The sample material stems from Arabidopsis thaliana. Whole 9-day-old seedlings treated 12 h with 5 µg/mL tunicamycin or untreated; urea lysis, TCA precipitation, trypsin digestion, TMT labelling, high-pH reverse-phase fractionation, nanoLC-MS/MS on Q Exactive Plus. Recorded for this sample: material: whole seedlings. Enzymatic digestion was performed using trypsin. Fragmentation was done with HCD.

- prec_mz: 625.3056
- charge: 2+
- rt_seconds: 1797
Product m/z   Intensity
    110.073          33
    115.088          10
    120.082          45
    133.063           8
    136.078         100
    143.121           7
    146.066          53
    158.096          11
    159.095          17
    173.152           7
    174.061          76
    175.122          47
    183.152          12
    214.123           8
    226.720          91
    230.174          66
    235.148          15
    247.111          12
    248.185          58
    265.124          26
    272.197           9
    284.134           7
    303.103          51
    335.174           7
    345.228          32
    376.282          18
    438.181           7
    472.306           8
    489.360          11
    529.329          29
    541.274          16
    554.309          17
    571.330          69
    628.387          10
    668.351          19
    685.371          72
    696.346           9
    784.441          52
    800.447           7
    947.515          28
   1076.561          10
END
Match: (+42.01)-MEYVNPEGLR - 99%
Modified residues: acetylation on the N-terminus; Protein match: Exosome complex component RRP41 homolog (RRP41, Q9SP08); Protein positions: 1-10; Measured neutral mass: 1248.597 Da; Residues the ladder does not order: P6-E7, G8-L9
Marked peaks: 136.078 immonium Y, 146.066 a1, 158.096 y1-NH3, 174.061 b1, 175.122 y1, 214.123 internal VN, 284.134 internal PEG, 303.103 b2, 345.228 y3, 438.181 a3, 554.309 y5-NH3, 571.330 y5, 668.351 y6-NH3, 685.371 y6, 784.441 y7, 947.515 y8, 1076.561 y9